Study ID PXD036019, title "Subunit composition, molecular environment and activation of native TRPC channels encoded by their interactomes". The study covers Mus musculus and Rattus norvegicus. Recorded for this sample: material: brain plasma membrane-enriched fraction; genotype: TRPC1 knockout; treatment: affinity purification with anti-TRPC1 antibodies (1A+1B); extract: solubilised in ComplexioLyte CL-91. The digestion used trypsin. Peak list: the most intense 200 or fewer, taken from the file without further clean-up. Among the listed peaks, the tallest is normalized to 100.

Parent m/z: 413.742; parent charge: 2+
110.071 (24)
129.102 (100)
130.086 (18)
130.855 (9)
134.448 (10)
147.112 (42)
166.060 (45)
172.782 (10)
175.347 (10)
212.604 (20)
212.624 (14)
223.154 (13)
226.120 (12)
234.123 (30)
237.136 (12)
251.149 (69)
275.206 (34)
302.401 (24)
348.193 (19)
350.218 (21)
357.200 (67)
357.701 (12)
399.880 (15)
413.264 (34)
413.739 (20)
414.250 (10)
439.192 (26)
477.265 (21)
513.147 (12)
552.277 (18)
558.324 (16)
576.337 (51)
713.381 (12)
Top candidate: IHVSDKK - 99%
Monoisotopic mass: 825.4709 Da
Backbone bonds with an ion: 5 of 6
Residues whose order the peaks leave open: S4-D5
Explained peaks:
| m/z | ion |
|---|---|
| 110.07 | immonium H |
| 129.10 | y1-H2O |
| 130.09 | y1-NH3 |
| 147.11 | y1 |
| 223.15 | a2 |
| 237.14 | int(HV) |
| 251.15 | b2 |
| 275.21 | y2 |
| 348.19 | y6-H2O++ |
| 350.22 | b3 |
| 357.20 | y6++ |
| 357.70 | y6++ 13C |
| 413.74 | prec++ |
| 439.19 | int(HVSD) |
| 477.27 | y4 |
| 552.28 | b5 |
| 558.32 | y5-H2O |
| 576.34 | y5 |